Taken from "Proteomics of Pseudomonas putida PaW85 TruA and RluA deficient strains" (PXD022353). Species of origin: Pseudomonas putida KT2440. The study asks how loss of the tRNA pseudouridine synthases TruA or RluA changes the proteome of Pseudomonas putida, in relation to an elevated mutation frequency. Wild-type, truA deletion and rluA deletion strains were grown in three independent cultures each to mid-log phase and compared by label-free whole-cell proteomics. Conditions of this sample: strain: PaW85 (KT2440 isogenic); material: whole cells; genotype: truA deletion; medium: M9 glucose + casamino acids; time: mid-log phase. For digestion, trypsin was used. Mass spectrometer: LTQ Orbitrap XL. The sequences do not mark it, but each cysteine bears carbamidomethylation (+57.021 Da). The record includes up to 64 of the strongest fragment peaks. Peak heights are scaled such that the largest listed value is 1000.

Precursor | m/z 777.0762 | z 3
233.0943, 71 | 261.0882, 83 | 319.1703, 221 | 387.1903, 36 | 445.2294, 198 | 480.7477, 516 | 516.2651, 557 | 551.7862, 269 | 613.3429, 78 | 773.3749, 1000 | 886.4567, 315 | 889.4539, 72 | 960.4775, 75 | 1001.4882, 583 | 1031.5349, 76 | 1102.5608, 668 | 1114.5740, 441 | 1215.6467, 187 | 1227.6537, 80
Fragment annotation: 319.1703 y3 | 387.1903 y7 2+ | 445.2294 b8 2+ | 480.7477 b9 2+ | 516.2651 b10 2+ | 551.7862 b11 2+ | 613.3429 b6 | 773.3749 y7 | 886.4567 y8 | 889.4539 b8 | 960.4775 b9 | 1001.4882 y9 | 1031.5349 b10 | 1102.5608 b11 | 1114.5740 y10 | 1215.6467 b12 | 1227.6537 y11
Peptide candidates: {"RTGAQVFEAAAIIDLPELDGSR": "high"}
Mods: none; Formula: C101H165N29O34; Measured neutral mass: 2328.207 Da; Order taken from the database: R1-V6, F7-E8, P16-D19, G20-R22